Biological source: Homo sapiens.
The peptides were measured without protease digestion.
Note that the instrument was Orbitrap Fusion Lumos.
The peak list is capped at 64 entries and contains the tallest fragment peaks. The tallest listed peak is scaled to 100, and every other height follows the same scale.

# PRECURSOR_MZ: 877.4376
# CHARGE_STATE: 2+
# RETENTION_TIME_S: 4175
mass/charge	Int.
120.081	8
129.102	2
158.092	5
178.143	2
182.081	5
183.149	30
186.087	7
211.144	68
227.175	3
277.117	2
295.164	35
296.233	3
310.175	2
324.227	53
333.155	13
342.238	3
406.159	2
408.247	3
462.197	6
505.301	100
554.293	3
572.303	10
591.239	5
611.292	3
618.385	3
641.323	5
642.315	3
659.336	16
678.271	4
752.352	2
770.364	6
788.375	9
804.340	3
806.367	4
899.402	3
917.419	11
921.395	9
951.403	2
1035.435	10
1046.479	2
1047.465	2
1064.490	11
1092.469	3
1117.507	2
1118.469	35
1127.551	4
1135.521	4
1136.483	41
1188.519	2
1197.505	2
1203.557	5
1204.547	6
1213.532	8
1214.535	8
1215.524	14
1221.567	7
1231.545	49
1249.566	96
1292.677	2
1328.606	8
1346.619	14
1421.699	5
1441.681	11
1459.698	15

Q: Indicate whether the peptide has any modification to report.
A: No, none to report.

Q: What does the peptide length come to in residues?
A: Number of residues: 15.

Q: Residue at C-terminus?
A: Residue: tyrosine (Y).

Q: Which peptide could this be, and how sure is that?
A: NAFEESKDNTIPLLY
Match probability: 0.99

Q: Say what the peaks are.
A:
| m/z | ion |
|---|---|
| 505.301 | y4 |
| 1249.566 | b11 |
| 211.144 | int(IP) |
| 324.227 | int(IPL) |
| 1231.545 | b11-18 |
| 1136.483 | b10 |
| 1118.469 | b10-18 |
| 295.164 | y2 |
| 183.149 | int(IP-28) |
| 1459.698 | b13 |
| 1346.619 | b12 |
| 333.155 | b3 |
| 1441.681 | b13-18 |
| 1035.435 | b9 |
| 921.395 | b8 |
| 120.081 | immonium F |
| 1328.606 | b12-18 |
| 186.087 | b2 |
| 1221.567 | a11 |
| 462.197 | b4 |
| 182.081 | y1 |
| 1421.699 | y12 |
| 158.092 | a2 |
| 591.239 | b5 |
| 806.367 | b7 |
| 678.271 | b6 |
| 408.247 | y3 |
| 227.175 | int(LL) |
| 618.385 | y5 |
| 277.117 | int(FE) |
| 406.159 | int(FEE) |
| 1292.677 | y11 |

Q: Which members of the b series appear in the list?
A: b2, b3, b4, b5, b6, b7, b8, b9, b10, b11, b12 and b13.